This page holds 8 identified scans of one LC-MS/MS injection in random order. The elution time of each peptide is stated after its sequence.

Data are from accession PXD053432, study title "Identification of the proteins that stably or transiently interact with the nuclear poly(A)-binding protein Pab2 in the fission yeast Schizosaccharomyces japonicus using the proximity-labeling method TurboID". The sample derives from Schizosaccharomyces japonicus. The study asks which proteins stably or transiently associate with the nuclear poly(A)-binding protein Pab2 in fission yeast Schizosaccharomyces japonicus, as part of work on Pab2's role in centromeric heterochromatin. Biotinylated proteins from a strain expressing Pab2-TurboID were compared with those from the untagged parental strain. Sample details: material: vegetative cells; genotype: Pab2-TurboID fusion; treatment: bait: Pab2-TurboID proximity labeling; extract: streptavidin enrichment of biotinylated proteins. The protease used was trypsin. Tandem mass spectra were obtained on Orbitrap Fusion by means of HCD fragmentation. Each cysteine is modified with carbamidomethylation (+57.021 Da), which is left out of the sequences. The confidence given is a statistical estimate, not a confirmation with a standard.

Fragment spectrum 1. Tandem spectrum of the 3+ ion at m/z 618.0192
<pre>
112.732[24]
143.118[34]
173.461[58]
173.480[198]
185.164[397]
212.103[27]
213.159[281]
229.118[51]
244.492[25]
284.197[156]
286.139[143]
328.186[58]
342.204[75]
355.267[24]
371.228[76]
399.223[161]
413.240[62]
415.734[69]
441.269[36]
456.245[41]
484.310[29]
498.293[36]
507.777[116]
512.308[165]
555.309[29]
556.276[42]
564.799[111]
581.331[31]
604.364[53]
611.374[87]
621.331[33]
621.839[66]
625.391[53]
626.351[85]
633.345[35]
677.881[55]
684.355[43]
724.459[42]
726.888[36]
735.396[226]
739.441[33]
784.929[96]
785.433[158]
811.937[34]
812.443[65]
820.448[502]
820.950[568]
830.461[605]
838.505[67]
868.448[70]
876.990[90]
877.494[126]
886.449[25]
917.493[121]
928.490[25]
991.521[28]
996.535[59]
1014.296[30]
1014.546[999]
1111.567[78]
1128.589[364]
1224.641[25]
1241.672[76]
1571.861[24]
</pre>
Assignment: VLAVDLLNPSPESELKK - 0.99
Ions assigned:
<pre>
112.732[24] (?)
143.118[34] (?)
173.461[58] (?)
173.480[198] (?)
185.164[397] (a2)
212.103[27] (int NP)
213.159[281] (b2)
229.118[51] (int DL)
244.492[25] (?)
284.197[156] (b3)
286.139[143] (int AVD)
328.186[58] (int VDL)
342.204[75] (int DLL)
355.267[24] (?)
371.228[76] (int ELK)
399.223[161] (int LAVD)
413.240[62] (?)
415.734[69] (y7^2)
441.269[36] (int VDLL)
456.245[41] (int DLLN)
484.310[29] (?)
498.293[36] (b5)
507.777[116] (y9^2)
512.308[165] (?)
555.309[29] (?)
556.276[42] (?)
564.799[111] (y10^2)
581.331[31] (?)
604.364[53] (y5)
611.374[87] (b6)
621.331[33] (?)
621.839[66] (?)
625.391[53] (?)
626.351[85] (?)
633.345[35] (?)
677.881[55] (y12^2)
684.355[43] (int PESELK)
724.459[42] (b7)
726.888[36] (y13-17^2)
735.396[226] (y13^2)
739.441[33] (?)
784.929[96] (y14^2)
785.433[158] (y14^2 iso1)
811.937[34] (y15-17^2)
812.443[65] (y7-18)
820.448[502] (y15^2)
820.950[568] (y15^2 iso1)
830.461[605] (y7)
838.505[67] (b8)
868.448[70] (?)
876.990[90] (y16^2)
877.494[126] (y16^2 iso1)
886.449[25] (?)
917.493[121] (y8)
928.490[25] (?)
991.521[28] (?)
996.535[59] (y9-18)
1014.296[30] (?)
1014.546[999] (y9)
1111.567[78] (y10-17)
1128.589[364] (y10)
1224.641[25] (y11-17)
1241.672[76] (y11)
1571.861[24] (?)
</pre>
tR = 45.3 min

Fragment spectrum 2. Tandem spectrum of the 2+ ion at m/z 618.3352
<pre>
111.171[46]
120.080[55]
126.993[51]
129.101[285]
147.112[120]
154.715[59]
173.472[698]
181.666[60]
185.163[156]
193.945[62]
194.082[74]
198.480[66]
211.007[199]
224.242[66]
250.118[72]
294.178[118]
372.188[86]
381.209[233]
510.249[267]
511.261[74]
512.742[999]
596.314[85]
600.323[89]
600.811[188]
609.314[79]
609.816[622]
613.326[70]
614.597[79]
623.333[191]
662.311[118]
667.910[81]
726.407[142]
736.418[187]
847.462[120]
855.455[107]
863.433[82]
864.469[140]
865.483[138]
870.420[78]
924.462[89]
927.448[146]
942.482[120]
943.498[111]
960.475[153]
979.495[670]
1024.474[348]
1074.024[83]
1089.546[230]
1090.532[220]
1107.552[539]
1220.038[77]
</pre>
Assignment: KQDQLIESFK - 0.99
Ions assigned:
<pre>
111.171[46] (?)
120.080[55] (F immonium)
126.993[51] (?)
129.101[285] (y1-18)
147.112[120] (y1)
154.715[59] (?)
173.472[698] (?)
181.666[60] (?)
185.163[156] (?)
193.945[62] (?)
194.082[74] (?)
198.480[66] (?)
211.007[199] (?)
224.242[66] (?)
250.118[72] (?)
294.178[118] (y2)
372.188[86] (b3)
381.209[233] (y3)
510.249[267] (y4)
511.261[74] (?)
512.742[999] (?)
596.314[85] (?)
600.323[89] (?)
600.811[188] (?)
609.314[79] (parent-18^2)
609.816[622] (parent-17^2)
613.326[70] (b5)
614.597[79] (?)
623.333[191] (y5)
662.311[118] (?)
667.910[81] (?)
726.407[142] (b6)
736.418[187] (y6)
847.462[120] (?)
855.455[107] (b7)
863.433[82] (?)
864.469[140] (y7)
865.483[138] (?)
870.420[78] (?)
924.462[89] (b8-18)
927.448[146] (?)
942.482[120] (b8)
943.498[111] (?)
960.475[153] (?)
979.495[670] (y8)
1024.474[348] (?)
1074.024[83] (?)
1089.546[230] (b9)
1090.532[220] (y9-17)
1107.552[539] (y9)
1220.038[77] (?)
</pre>
tR = 30.4 min

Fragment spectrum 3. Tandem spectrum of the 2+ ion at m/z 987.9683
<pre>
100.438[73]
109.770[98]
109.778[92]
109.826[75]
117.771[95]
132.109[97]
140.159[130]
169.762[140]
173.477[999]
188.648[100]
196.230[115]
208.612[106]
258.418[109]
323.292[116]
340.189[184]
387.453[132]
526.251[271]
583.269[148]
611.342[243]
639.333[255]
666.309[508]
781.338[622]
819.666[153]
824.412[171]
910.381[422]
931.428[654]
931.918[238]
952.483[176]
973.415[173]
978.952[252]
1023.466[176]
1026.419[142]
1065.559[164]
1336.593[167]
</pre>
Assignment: LPEGELGQQIEDGFEEGK - 0.99
Ions assigned:
<pre>
100.438[73] (?)
109.770[98] (?)
109.778[92] (?)
109.826[75] (?)
117.771[95] (?)
132.109[97] (?)
140.159[130] (?)
169.762[140] (?)
173.477[999] (?)
188.648[100] (?)
196.230[115] (?)
208.612[106] (?)
258.418[109] (?)
323.292[116] (?)
340.189[184] (b3)
387.453[132] (?)
526.251[271] (b5)
583.269[148] (int PEGELG)
611.342[243] (a6)
639.333[255] (b6)
666.309[508] (y6)
781.338[622] (y7)
819.666[153] (?)
824.412[171] (b8)
910.381[422] (y8)
931.428[654] (y17^2)
931.918[238] (?)
952.483[176] (b9)
973.415[173] (?)
978.952[252] (?)
1023.466[176] (y9)
1026.419[142] (?)
1065.559[164] (b10)
1336.593[167] (y12)
</pre>
tR = 40.0 min

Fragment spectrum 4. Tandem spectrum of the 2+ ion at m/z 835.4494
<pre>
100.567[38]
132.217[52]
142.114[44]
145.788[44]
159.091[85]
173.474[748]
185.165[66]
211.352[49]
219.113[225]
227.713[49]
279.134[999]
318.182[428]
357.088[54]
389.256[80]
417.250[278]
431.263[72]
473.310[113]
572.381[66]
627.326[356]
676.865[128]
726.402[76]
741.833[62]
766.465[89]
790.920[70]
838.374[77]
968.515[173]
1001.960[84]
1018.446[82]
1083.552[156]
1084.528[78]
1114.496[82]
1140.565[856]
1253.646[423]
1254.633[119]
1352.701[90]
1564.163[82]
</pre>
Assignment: AFVVIGDSDGHVGLGVK - 0.99
Ions assigned:
<pre>
100.567[38] (?)
132.217[52] (?)
142.114[44] (?)
145.788[44] (?)
159.091[85] (?)
173.474[748] (?)
185.165[66] (?)
211.352[49] (?)
219.113[225] (b2)
227.713[49] (?)
279.134[999] (?)
318.182[428] (b3)
357.088[54] (?)
389.256[80] (a4)
417.250[278] (b4)
431.263[72] (?)
473.310[113] (y5)
572.381[66] (y6)
627.326[356] (y13^2)
676.865[128] (y14^2)
726.402[76] (y15^2)
741.833[62] (?)
766.465[89] (y8)
790.920[70] (y16-18^2)
838.374[77] (?)
968.515[173] (y10)
1001.960[84] (?)
1018.446[82] (?)
1083.552[156] (y11)
1084.528[78] (?)
1114.496[82] (?)
1140.565[856] (y12)
1253.646[423] (y13)
1254.633[119] (b13)
1352.701[90] (y14)
1564.163[82] (?)
</pre>
tR = 43.6 min

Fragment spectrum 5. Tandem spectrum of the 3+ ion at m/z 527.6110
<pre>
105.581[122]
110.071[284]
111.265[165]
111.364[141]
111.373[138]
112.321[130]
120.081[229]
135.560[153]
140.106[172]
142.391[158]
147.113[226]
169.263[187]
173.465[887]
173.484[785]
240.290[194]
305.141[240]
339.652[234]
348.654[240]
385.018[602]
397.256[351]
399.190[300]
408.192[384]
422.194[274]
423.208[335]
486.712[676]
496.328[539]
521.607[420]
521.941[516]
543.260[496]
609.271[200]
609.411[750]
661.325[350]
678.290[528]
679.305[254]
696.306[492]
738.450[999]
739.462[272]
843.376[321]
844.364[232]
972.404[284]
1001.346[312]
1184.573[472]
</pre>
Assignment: ERHEGSFEIVHIK - 0.98
Ions assigned:
<pre>
105.581[122] (?)
110.071[284] (H immonium)
111.265[165] (?)
111.364[141] (?)
111.373[138] (?)
112.321[130] (?)
120.081[229] (F immonium)
135.560[153] (?)
140.106[172] (?)
142.391[158] (?)
147.113[226] (y1)
169.263[187] (?)
173.465[887] (?)
173.484[785] (?)
240.290[194] (?)
305.141[240] (b5^2)
339.652[234] (b6-18^2)
348.654[240] (b6^2)
385.018[602] (?)
397.256[351] (y3)
399.190[300] (?)
408.192[384] (?)
422.194[274] (b7^2)
423.208[335] (b3)
486.712[676] (b8^2)
496.328[539] (y4)
521.607[420] (parent-18^3)
521.941[516] (parent-17^3)
543.260[496] (b9^2)
609.271[200] (b5)
609.411[750] (y5)
661.325[350] (b11^2)
678.290[528] (b6-18)
679.305[254] (?)
696.306[492] (b6)
738.450[999] (y6)
739.462[272] (?)
843.376[321] (b7)
844.364[232] (?)
972.404[284] (b8)
1001.346[312] (?)
1184.573[472] (b10)
</pre>
tR = 27.7 min

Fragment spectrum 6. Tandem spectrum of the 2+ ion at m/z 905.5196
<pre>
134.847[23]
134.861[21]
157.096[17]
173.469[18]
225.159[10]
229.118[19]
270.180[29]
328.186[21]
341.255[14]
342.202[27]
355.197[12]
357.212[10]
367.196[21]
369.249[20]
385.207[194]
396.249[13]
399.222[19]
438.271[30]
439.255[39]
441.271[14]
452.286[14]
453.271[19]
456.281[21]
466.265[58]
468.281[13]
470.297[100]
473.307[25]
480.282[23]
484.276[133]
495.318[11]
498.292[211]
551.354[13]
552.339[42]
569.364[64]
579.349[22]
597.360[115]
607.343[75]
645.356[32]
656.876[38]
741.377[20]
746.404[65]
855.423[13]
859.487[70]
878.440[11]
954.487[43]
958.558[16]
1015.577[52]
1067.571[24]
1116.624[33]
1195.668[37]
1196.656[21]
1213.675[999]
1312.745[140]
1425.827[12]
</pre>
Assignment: GVLDIVPTGVITGDNVLK - 0.99
Ions assigned:
<pre>
134.847[23] (?)
134.861[21] (?)
157.096[17] (b2)
173.469[18] (?)
225.159[10] (?)
229.118[19] (int LD)
270.180[29] (b3)
328.186[21] (int VLD)
341.255[14] (y3-18)
342.202[27] (int LDI)
355.197[12] (int VPTG)
357.212[10] (a4)
367.196[21] (b4-18)
369.249[20] (?)
385.207[194] (b4)
396.249[13] (?)
399.222[19] (?)
438.271[30] (?)
439.255[39] (?)
441.271[14] (int VLDI)
452.286[14] (?)
453.271[19] (?)
456.281[21] (y4-17)
466.265[58] (?)
468.281[13] (int PTGVI)
470.297[100] (a5)
473.307[25] (y4)
480.282[23] (b5-18)
484.276[133] (?)
495.318[11] (?)
498.292[211] (b5)
551.354[13] (?)
552.339[42] (?)
569.364[64] (a6)
579.349[22] (b6-18)
597.360[115] (b6)
607.343[75] (y12^2)
645.356[32] (y6)
656.876[38] (y13^2)
741.377[20] (?)
746.404[65] (y7)
855.423[13] (?)
859.487[70] (y8)
878.440[11] (?)
954.487[43] (?)
958.558[16] (y9)
1015.577[52] (y10)
1067.571[24] (?)
1116.624[33] (y11)
1195.668[37] (y12-18)
1196.656[21] (y12-17)
1213.675[999] (y12)
1312.745[140] (y13)
1425.827[12] (y14)
</pre>
tR = 58.2 min

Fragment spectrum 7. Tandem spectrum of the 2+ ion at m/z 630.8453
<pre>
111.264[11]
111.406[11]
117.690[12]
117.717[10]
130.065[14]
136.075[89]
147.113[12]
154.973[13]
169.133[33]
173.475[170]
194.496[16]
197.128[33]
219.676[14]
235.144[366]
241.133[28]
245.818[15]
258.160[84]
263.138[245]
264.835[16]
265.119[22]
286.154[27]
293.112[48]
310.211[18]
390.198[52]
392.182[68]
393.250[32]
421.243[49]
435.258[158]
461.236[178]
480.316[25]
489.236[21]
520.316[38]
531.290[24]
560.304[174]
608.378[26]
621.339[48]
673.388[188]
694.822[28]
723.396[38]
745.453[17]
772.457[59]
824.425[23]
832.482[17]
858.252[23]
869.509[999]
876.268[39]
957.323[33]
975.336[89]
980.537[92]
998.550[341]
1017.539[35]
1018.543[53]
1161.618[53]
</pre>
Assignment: VYEPVLVAGADK - 0.99
Ions assigned:
<pre>
111.264[11] (?)
111.406[11] (?)
117.690[12] (?)
117.717[10] (?)
130.065[14] (?)
136.075[89] (Y immonium)
147.113[12] (y1)
154.973[13] (?)
169.133[33] (int PV-28)
173.475[170] (?)
194.496[16] (?)
197.128[33] (int PV)
219.676[14] (?)
235.144[366] (a2)
241.133[28] (?)
245.818[15] (?)
258.160[84] (?)
263.138[245] (b2)
264.835[16] (?)
265.119[22] (int YE-28)
286.154[27] (?)
293.112[48] (int YE)
310.211[18] (int PVL)
390.198[52] (y4)
392.182[68] (b3)
393.250[32] (?)
421.243[49] (?)
435.258[158] (y9^2)
461.236[178] (y5)
480.316[25] (int PVLVA)
489.236[21] (b4)
520.316[38] (?)
531.290[24] (?)
560.304[174] (y6)
608.378[26] (?)
621.339[48] (?)
673.388[188] (y7)
694.822[28] (?)
723.396[38] (?)
745.453[17] (?)
772.457[59] (y8)
824.425[23] (?)
832.482[17] (?)
858.252[23] (?)
869.509[999] (y9)
876.268[39] (?)
957.323[33] (?)
975.336[89] (?)
980.537[92] (y10-18)
998.550[341] (y10)
1017.539[35] (?)
1018.543[53] (?)
1161.618[53] (y11)
</pre>
tR = 35.2 min

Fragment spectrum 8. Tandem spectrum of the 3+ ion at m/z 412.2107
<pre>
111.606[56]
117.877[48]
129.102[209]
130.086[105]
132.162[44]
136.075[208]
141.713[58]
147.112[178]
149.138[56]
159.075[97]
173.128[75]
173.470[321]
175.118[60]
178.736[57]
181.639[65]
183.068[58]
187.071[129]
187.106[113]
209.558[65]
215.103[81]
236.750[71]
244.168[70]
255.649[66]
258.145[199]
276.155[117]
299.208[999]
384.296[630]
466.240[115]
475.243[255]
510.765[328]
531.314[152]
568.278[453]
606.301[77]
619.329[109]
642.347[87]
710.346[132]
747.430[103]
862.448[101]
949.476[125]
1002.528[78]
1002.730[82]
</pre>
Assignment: VDASDKETIEK - 0.99
Ions assigned:
<pre>
111.606[56] (?)
117.877[48] (?)
129.102[209] (y1-18)
130.086[105] (y1-17)
132.162[44] (?)
136.075[208] (?)
141.713[58] (?)
147.112[178] (y1)
149.138[56] (?)
159.075[97] (?)
173.128[75] (?)
173.470[321] (?)
175.118[60] (?)
178.736[57] (?)
181.639[65] (?)
183.068[58] (?)
187.071[129] (?)
187.106[113] (a2)
209.558[65] (?)
215.103[81] (b2)
236.750[71] (?)
244.168[70] (?)
255.649[66] (?)
258.145[199] (a3)
276.155[117] (y2)
299.208[999] (?)
384.296[630] (?)
466.240[115] (y8-18^2)
475.243[255] (y8^2)
510.765[328] (y9^2)
531.314[152] (?)
568.278[453] (y10^2)
606.301[77] (?)
619.329[109] (y5)
642.347[87] (?)
710.346[132] (?)
747.430[103] (y6)
862.448[101] (y7)
949.476[125] (y8)
1002.528[78] (y9-18)
1002.730[82] (?)
</pre>
tR = 13.2 min